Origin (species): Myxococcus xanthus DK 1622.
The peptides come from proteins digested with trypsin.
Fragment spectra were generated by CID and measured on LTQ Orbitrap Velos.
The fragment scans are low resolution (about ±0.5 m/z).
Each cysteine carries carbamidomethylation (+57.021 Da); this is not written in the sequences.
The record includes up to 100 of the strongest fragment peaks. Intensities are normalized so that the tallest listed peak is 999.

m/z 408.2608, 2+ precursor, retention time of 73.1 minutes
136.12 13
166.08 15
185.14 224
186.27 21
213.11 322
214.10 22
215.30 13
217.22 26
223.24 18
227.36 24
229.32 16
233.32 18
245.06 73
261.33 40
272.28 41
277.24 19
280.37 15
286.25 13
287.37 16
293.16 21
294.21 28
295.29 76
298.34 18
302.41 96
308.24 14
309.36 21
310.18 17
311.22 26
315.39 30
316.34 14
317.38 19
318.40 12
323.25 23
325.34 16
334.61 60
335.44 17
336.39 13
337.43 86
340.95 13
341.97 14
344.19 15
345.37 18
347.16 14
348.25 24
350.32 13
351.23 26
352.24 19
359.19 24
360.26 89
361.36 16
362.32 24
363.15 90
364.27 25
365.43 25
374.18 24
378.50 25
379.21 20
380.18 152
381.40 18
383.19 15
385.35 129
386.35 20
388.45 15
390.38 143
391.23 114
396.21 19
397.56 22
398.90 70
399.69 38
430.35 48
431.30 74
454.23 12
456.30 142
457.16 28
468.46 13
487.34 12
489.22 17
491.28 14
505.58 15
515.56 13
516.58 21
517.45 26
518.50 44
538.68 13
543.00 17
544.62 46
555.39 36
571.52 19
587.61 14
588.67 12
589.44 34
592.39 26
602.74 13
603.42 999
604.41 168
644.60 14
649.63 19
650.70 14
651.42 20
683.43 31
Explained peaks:
mz,ion
272.28,y2
385.35,y3
456.30,y4
603.42,y5
302.41,y5²⁺
213.11,b2
360.26,b3
431.30,b4
185.14,a2
361.36,b3 isotope
386.35,y3 isotope
457.16,y4 isotope
604.41,y5 isotope
Peptide candidates:
1) VLFAIPR [very likely, 95%]
Molecular formula: C40H66N10O8
Calculated mass: 814.5065 Da
Mass error: +0.7 ppm
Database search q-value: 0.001
From protein: Citrate synthase (gltA, Q1D6L0)
Species: Myxococcus xanthus
Specificity: one end was not made by the enzyme
Stretches of unproven order: V1-L2, P6-R7